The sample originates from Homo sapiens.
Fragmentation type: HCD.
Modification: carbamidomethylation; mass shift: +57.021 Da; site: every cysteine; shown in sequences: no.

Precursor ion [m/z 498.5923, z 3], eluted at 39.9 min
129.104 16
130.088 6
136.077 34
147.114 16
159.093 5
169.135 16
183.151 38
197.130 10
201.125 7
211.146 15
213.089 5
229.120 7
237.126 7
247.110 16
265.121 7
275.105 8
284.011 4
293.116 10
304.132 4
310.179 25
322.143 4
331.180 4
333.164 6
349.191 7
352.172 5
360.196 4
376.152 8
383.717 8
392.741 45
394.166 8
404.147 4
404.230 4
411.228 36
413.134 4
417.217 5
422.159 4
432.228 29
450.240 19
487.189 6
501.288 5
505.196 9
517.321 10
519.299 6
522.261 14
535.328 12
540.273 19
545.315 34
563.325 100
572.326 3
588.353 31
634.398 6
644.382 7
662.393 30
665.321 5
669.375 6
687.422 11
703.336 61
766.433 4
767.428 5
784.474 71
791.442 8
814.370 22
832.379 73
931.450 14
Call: KGYTLVEYETYK
Reliability: high
Theoretical neutral mass: 1492.7450 Da
Share of listed intensity explained: 67%
Bond coverage: 9 of 11
Protein: RNA-binding protein 8A (RBM8A, Q9Y5S9)
Residues: 114-125
Order taken from the database: K1-Y3
Annotation:
129.104 → y1-H2O
130.088 → y1-NH3
136.077 → Y immonium
147.114 → y1
201.125 → int. VE-CO
229.120 → int. VE
237.126 → int. YT-CO
247.110 → int. YT-H2O
265.121 → int. YT
275.105 → int. EY-H2O
293.116 → int. EY
304.132 → int. GYT-H2O
310.179 → y2
322.143 → int. GYT
331.180 → b3-H2O
349.191 → b3
352.172 → y5++
376.152 → int. YET-H2O
394.166 → int. YET
404.147 → int. EYE-H2O
411.228 → y3
422.159 → int. EYE
432.228 → b4-H2O
450.240 → b4
522.261 → y4-H2O
535.328 → a5
540.273 → y4
545.315 → b5-H2O
563.325 → b5
634.398 → a6
644.382 → b6-H2O
662.393 → b6
703.336 → y5
791.442 → b7
814.370 → y6-H2O
832.379 → y6
931.450 → y7